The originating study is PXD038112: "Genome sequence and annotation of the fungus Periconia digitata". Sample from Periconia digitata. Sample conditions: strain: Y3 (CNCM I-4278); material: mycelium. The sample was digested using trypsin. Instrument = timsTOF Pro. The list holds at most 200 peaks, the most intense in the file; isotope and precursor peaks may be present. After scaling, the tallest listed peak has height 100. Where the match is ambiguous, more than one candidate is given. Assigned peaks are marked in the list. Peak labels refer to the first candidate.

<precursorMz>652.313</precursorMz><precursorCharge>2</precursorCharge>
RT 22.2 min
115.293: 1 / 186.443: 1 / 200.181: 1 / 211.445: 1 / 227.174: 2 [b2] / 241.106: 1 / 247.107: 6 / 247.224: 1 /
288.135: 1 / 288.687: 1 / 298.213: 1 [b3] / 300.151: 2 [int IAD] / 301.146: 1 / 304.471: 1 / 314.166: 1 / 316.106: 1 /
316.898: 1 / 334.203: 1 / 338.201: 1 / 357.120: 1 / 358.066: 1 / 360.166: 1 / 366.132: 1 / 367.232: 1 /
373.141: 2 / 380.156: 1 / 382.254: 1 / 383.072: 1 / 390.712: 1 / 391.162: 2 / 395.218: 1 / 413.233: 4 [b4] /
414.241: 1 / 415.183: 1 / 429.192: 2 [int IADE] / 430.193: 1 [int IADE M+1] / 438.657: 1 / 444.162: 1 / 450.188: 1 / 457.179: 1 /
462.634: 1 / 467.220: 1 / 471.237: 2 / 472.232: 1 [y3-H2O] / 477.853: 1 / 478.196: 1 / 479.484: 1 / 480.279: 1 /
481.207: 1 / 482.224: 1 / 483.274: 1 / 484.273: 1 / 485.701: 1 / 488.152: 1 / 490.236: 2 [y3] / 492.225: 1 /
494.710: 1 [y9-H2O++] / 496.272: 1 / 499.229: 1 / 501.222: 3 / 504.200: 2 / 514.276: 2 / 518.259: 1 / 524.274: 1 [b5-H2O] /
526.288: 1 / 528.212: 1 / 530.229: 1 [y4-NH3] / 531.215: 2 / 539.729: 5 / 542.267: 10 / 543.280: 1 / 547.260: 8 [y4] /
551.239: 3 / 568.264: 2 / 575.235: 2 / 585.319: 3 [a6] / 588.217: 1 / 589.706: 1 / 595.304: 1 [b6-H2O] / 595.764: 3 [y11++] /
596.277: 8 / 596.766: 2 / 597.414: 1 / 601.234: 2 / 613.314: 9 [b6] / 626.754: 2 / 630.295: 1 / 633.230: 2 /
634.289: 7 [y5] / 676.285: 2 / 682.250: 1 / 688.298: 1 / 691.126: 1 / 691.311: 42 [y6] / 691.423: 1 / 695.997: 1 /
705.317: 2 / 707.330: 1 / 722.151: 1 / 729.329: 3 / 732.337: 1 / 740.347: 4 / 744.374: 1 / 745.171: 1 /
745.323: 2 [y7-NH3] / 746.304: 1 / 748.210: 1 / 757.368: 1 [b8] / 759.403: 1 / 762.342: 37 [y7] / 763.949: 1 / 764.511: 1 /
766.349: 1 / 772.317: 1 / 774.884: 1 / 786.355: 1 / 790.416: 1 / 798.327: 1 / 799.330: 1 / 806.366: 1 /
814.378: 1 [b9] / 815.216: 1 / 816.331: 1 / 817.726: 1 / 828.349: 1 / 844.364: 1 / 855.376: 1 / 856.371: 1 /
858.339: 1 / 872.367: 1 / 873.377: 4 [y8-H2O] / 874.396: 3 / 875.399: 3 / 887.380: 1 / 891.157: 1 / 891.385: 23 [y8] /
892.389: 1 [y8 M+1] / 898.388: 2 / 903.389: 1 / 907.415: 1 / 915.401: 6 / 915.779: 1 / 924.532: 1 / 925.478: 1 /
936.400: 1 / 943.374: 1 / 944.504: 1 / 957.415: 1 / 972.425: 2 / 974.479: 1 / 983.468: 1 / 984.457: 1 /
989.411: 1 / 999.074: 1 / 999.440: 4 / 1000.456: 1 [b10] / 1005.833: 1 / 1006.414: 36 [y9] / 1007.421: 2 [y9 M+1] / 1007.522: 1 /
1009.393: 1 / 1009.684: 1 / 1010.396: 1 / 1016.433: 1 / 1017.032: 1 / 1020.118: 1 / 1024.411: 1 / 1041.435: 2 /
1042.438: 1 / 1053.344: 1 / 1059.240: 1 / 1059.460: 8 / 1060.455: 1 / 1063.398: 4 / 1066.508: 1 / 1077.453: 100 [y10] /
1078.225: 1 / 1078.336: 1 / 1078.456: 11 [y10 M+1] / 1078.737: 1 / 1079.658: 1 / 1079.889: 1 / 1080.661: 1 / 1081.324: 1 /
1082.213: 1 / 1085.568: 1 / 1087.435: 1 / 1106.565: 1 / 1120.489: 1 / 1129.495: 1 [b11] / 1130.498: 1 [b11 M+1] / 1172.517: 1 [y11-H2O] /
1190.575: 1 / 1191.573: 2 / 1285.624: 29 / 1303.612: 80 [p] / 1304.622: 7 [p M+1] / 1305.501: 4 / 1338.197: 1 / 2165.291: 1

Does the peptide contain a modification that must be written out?
No, there is none to report.

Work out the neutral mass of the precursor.
(m/z − 1.00728) × 2 = 1302.611 Da.

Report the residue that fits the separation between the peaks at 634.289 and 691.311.
Gap of 57.022 observed, consistent with residue mass 57.021 for glycine (G).

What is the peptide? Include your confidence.
LIADEAGSGWER (confidence 0.99)

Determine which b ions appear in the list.
b2, b3, b4, b6, b8, b9, b10 and b11.

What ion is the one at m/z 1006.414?
That peak, m/z 1006.414, is y9: the last 9 residues (DEAGSGWER), charge 1+.

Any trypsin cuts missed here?
Count: 0.

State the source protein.
FAD-binding FR-type domain-containing protein (PDIGIT_LOCUS2295, A0A9W4U6I1), residues 301 to 312.